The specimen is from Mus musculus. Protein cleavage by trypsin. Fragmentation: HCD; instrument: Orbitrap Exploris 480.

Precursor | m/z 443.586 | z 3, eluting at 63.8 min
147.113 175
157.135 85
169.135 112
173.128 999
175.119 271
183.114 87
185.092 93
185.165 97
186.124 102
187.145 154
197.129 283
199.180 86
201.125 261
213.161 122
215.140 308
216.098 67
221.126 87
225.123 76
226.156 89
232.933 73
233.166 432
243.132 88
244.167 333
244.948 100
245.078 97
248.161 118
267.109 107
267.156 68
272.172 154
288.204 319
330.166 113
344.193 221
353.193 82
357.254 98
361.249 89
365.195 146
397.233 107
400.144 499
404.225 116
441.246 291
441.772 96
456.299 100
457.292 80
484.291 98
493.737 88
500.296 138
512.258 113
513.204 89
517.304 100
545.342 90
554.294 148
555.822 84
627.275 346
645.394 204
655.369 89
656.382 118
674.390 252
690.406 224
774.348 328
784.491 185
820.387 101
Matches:
* SLETNGEIKLPK, probability 99%
Monoisotopic mass: 1327.7347 Da | Intensity explained: 24% | Bond coverage: 6 of 11 | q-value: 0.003 | Order not shown by the fragments: S1-L2, T4-N5, G6-K9
Peak assignments:
  147.113 y1
  173.128 a2
  183.114 b2-H2O
  201.125 b2
  226.156 y2-H2O
  244.167 y2
  330.166 b3
  357.254 y3
  500.296 y9++
  784.491 y7